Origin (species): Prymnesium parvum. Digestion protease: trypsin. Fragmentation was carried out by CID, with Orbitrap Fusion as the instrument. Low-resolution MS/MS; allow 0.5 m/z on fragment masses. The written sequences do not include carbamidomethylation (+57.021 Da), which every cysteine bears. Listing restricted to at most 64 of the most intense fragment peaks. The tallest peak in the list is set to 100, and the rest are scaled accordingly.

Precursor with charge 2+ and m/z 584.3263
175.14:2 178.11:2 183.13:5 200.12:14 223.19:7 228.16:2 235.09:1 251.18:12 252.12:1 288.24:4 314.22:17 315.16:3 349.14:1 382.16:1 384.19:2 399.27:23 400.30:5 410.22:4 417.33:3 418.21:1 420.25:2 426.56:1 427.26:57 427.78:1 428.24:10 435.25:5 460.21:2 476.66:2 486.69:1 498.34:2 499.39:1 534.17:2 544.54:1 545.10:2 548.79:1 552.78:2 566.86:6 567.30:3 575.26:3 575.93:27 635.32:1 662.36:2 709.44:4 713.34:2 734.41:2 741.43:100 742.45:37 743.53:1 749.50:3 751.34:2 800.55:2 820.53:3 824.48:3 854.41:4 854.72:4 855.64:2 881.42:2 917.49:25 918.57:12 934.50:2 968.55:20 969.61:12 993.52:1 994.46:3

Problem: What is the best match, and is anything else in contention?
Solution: AQNIPVQELR (prob. 99%)

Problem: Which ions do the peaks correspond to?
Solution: 183.13 -> b(2)-NH3, 200.12 -> b(2), 288.24 -> y(2), 314.22 -> b(3), 399.27 -> a(4) or y(3)-H2O, 410.22 -> b(4)-NH3, 417.33 -> y(3), 427.26 -> b(4), 575.26 -> precursor-H2O 2+, 741.43 -> y(6), 742.45 -> y(6) 13C, 854.41 -> y(7), 968.55 -> y(8), 969.61 -> y(8) 13C

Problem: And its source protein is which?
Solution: Rhodanese domain-containing protein (AB1Y20_014924, A0AB34JYW7), residues 505 to 514.

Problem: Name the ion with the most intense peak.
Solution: The peak at m/z 741.43 comes from y(6), that is, the last 6 residues (PVQELR), charge 1+.

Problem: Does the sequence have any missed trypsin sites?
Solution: No missed sites.

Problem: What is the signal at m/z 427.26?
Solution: At m/z 427.26: b(4), corresponding to the first 4 residues (AQNI), charge 1+.